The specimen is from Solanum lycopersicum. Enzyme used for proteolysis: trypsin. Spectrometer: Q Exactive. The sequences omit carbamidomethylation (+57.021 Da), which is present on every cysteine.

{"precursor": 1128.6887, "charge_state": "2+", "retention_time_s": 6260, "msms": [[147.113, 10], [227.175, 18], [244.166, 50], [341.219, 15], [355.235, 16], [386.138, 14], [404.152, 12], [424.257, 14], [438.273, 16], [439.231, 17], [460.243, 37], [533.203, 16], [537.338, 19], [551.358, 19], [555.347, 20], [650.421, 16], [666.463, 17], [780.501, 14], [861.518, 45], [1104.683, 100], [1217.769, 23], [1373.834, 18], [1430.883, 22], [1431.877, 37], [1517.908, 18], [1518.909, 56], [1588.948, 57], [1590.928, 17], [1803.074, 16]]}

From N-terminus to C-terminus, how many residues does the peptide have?
23 residues.

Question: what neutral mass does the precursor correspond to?
Taking the proton mass 1.00728 off the m/z and then multiplying by 2 gives 2255.363 Da.

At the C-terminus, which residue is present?
That is lysine (K).

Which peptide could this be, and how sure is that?
#1 LLAGVTIASGGVLPNINPVLLPK [99%]

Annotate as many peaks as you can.
y1+ 147.113, y2+ 244.166, y6+ 666.463, y7+ 780.501, y10+ 1104.683, y11+ 1217.769, y13+ 1373.834, y14+ 1430.883, y15+ 1517.908, y16+ 1588.948, y18+ 1803.074, b2+ 227.175, b4+ 355.235, b6+ 555.347, b17+ 1590.928, b6-H2O+ 537.338, b7-H2O+ 650.421, int LAGV 341.219, int VLPN 424.257, int LPNI 438.273, int PNIN 439.231, y14+ M+1 1431.877

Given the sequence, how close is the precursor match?
Calculated m/z 1128.6881 implies an error of +0.5 ppm.